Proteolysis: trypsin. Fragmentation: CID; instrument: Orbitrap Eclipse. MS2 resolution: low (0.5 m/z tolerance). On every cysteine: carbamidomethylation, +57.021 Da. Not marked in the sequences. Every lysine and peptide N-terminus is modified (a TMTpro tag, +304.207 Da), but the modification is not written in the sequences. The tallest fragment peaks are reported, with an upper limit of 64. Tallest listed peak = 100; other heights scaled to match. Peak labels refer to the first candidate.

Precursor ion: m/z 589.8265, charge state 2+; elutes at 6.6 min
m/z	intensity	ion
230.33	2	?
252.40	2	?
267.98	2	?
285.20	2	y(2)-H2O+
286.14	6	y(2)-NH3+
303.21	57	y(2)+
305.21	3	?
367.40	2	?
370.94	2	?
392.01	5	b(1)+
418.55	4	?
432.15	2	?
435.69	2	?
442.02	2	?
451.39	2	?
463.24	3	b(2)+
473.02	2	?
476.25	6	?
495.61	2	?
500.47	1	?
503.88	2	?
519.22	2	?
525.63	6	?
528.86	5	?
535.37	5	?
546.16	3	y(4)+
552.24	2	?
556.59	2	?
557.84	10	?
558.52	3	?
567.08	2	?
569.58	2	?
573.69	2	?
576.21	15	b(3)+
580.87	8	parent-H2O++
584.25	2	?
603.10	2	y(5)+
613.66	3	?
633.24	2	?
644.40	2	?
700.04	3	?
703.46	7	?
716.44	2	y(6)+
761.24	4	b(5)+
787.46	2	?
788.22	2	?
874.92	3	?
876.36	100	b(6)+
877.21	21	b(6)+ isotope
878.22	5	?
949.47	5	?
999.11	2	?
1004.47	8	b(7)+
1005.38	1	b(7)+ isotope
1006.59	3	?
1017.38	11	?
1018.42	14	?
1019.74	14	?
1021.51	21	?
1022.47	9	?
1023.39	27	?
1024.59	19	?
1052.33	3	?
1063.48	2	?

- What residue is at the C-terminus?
  Arginine, i.e. R.

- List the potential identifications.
  SAIGQDQR
How sure: 99%